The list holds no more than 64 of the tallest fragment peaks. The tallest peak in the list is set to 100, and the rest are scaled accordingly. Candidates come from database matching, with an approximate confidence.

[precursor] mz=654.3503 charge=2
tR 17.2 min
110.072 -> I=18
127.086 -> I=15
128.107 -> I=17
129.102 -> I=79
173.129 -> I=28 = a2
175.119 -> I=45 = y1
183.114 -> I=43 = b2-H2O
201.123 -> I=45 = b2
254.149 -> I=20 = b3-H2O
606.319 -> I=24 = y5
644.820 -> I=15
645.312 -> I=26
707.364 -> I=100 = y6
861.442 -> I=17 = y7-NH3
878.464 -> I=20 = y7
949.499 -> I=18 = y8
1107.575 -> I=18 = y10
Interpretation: VTASAK(carb)TTTTQR
Probability: 90%
Chemical formula: C52H94N18O21; Calculated mass: 1306.6841 Da; Mass error: +1.5 ppm; Matched intensity: 69%; Backbone bonds with an ion: 6 of 11; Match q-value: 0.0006; Source protein: Microtubule-associated protein RP/EB family member 1 (DPMN_155014, A0A9D4J7I1); Residues: 168-179; Taxon: Dreissena polymorpha; Residues whose order the peaks leave open: V1-T2, A3-S4, T8-Q11

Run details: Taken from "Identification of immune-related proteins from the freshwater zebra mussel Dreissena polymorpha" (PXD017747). Biological source: Dreissena polymorpha. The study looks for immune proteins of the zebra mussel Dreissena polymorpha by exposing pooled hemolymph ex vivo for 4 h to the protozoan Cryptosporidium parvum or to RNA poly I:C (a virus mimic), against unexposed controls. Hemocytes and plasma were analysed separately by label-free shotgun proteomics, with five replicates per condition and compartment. The protein sample was treated with trypsin for digestion. The instrument used was Q Exactive HF.